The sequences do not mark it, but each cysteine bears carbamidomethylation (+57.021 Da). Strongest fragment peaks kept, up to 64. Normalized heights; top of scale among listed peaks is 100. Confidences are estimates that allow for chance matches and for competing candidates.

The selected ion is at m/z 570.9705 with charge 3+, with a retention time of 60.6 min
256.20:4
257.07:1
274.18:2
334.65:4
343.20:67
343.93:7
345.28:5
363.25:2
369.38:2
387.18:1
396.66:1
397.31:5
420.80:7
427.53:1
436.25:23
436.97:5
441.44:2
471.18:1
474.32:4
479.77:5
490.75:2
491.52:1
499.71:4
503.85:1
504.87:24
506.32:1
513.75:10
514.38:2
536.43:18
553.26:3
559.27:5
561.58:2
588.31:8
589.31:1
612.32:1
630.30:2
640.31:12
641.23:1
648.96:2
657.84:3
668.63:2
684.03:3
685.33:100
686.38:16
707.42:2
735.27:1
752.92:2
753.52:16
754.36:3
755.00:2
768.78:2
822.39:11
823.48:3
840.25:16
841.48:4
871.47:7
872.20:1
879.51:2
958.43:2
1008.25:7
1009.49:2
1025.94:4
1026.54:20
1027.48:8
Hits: {"SPLVGWLSWPNEGLR": "secure, 99%"}
PTMs: none | Theoretical neutral mass: 1709.8889 Da | Bonds covered: 8 of 14 | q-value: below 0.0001 | Precursor neutral mass: 1709.890 Da | Residues whose order the peaks leave open: S1-V4, G5-W6, G13-R15
Annotated peaks: 685.33 -> y6 | 343.20 -> y6^2+ | 504.87 -> b9-H2O^2+ | 436.25 -> y7^2+ or b5-H2O | 1026.54 -> b9 | 536.43 -> y9^2+ | 753.52 -> b7 | 686.38 -> y6 iso1 | 640.31 -> b6 | 822.39 -> b8-H2O | 513.75 -> b9^2+ | 1027.48 -> b9 iso1 | 588.31 -> y5 | 420.80 -> b8^2+ | 871.47 -> y7 | 397.31 -> b4 | 345.28 -> y3 | 479.77 -> y8^2+ | 474.32 -> y4 | 657.84 -> y11^2+ | 754.36 -> b7 iso1 | 553.26 -> b10-H2O^2+ | 823.48 -> b8-H2O iso1 | 684.03 -> b12^2+ | 958.43 -> y8 | 641.23 -> b6 iso1 | 589.31 -> y5 iso1

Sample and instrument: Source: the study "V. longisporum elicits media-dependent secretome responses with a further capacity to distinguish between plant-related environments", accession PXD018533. Sample origin: Verticillium longisporum. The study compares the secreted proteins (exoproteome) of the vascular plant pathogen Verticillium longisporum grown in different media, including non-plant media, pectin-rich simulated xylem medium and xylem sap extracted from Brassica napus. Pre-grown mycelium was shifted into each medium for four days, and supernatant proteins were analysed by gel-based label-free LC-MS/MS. Recorded for this sample: strain: Vl43; material: culture supernatant (exoproteome); medium: simulated xylem medium; time: 4 days in test medium after 4 days pre-culture. Protease used: trypsin. Spectra from LTQ Orbitrap Velos, fragmentation method CID. MS2 resolution: low (0.5 m/z tolerance).